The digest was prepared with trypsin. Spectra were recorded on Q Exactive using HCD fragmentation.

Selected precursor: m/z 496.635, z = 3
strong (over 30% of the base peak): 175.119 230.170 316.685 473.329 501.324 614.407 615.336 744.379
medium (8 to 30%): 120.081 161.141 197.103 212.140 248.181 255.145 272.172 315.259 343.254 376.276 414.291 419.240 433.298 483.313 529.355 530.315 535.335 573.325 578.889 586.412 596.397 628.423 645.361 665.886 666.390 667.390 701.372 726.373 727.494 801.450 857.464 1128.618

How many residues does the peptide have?
Length: 11 residues.

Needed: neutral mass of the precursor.
1486.883 Da, calculated as (m/z − 1.00728) × 3.

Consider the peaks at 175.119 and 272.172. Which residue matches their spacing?
Subtraction gives 97.053, which matches the residue mass of proline (P) (97.053).

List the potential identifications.
* (+229.16)-LASLLEGRFPR - firm

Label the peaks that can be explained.
175.119 y1 +R, 272.172 y2 +P, 419.240 y3 +F, 316.685 y5^2 +GR, 573.325 y10^2, 343.254 b1 +(+229.16)-L, 414.291 b2 +A, 501.324 b3 +S, 614.407 b4 +L, 727.494 b5 +L, 535.335 b8^2 +EGR, 255.145 y2-17, 615.336 y5-17, 744.379 y6-17, 857.464 y7-17, 1128.618 y10-17, 483.313 b3-18, 596.397 b4-18, 315.259 a1, 473.329 a3, 586.412 a4, 120.081 imm(F), 230.170 tag ion

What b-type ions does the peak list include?
b1, b2, b3, b4, b5 and b8.

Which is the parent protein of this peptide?
SH3 and multiple ankyrin repeat domains protein 3 (SHANK3, Q9BYB0), residues 864 to 874.

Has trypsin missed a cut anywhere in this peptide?
1 (after R8).